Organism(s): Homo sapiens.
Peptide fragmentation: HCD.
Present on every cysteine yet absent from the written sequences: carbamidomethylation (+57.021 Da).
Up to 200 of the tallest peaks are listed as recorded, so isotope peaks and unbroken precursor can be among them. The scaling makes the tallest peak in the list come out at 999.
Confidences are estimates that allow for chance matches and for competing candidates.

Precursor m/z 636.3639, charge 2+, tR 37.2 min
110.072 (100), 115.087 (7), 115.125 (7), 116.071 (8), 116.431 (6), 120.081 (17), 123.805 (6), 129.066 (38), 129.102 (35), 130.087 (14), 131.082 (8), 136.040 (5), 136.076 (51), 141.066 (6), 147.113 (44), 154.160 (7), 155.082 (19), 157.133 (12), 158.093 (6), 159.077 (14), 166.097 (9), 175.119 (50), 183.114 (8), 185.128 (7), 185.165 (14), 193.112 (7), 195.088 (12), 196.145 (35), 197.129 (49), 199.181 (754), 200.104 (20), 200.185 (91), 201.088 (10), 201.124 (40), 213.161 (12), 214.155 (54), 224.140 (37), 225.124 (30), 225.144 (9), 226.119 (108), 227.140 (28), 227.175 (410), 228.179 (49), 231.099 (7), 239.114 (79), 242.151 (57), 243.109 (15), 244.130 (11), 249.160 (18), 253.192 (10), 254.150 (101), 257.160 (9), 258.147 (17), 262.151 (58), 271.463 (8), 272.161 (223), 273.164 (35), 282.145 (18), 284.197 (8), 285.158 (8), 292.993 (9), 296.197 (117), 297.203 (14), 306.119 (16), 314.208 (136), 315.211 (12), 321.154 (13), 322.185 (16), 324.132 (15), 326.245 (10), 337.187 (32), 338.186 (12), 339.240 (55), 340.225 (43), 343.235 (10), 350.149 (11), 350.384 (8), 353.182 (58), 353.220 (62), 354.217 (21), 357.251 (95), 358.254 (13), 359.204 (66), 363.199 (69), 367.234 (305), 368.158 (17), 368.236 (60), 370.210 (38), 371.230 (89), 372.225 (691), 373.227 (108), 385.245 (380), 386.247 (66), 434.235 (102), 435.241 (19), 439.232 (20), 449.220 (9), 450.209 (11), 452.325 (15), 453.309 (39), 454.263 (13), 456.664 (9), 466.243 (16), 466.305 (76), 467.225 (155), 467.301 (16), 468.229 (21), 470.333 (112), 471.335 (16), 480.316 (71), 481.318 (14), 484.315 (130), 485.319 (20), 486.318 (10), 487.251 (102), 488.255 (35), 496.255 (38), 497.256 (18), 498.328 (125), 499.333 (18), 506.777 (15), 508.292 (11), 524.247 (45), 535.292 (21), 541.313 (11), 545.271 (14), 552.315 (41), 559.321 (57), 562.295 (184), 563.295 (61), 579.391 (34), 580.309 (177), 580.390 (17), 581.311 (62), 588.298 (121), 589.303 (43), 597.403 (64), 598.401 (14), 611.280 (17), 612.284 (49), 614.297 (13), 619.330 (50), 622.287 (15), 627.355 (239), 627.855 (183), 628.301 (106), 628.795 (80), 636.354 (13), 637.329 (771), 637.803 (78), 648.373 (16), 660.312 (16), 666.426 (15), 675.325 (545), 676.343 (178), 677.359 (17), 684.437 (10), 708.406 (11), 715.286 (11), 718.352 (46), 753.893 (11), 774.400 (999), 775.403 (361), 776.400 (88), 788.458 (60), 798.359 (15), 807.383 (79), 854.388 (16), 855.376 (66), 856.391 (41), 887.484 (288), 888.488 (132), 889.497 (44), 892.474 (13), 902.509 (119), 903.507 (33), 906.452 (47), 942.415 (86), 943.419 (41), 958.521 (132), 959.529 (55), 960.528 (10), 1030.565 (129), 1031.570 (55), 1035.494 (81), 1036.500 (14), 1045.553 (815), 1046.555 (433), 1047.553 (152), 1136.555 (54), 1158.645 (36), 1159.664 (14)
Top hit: ILSAIVSTDPQK, very strong, 99%
Modified residues: none | Molecular formula: C56H98N14O19 | Calculated mass: 1270.7133 Da | Bond coverage: 10 of 11 | Protein match: Beta,beta-carotene 15,15'-dioxygenase (BCO1, Q9HAY6) | Precursor neutral mass: 1270.713 Da | Residues the ladder does not order: P10-Q11
Matched peaks: [(147.113, "y1"), (372.225, "y3"), (487.251, "y4"), (588.298, "y5"), (675.325, "y6"), (774.400, "y7"), (887.484, "y8"), (958.521, "y9"), (1045.553, "y10"), (1158.645, "y11"), (227.175, "b2"), (314.208, "b3"), (385.245, "b4"), (498.328, "b5"), (597.403, "b6"), (129.102, "y1-18"), (130.087, "y1-17"), (257.160, "y2-18"), (258.147, "y2-17"), (354.217, "y3-18"), (296.197, "b3-18"), (367.234, "b4-18"), (480.316, "b5-18"), (579.391, "b6-18"), (199.181, "a2"), (357.251, "a4"), (470.333, "a5"), (627.355, "precursor-18^2+"), (131.082, "internal SA-28"), (141.066, "internal SA-18"), (157.133, "internal AI-28"), (159.077, "internal SA"), (183.114, "internal LS-18"), (185.128, "internal AI"), (185.165, "internal IV-28"), (201.124, "internal LS"), (213.161, "internal IV"), (226.119, "internal PQ"), (254.150, "internal LSA-18"), (272.161, "internal LSA"), (284.197, "internal AIV"), (371.230, "internal SAIV"), (200.185, "a2 M+1"), (228.179, "b2 M+1"), (273.164, "internal LSA M+1"), (297.203, "b3-18 M+1"), (315.211, "b3 M+1"), (358.254, "a4 M+1"), (368.236, "b4-18 M+1"), (373.227, "y3 M+1"), (386.247, "b4 M+1"), (471.335, "a5 M+1"), (481.318, "b5-18 M+1"), (488.255, "y4 M+1"), (499.333, "b5 M+1"), (580.390, "b6-18 M+1"), (589.303, "y5 M+1"), (598.401, "b6 M+1"), (627.855, "precursor-18^2+ M+1"), (775.403, "y7 M+1"), (776.400, "y7 M+2"), (888.488, "y8 M+1"), (889.497, "y8 M+2"), (959.529, "y9 M+1"), (960.528, "y9 M+2"), (1046.555, "y10 M+1"), (1047.553, "y10 M+2")]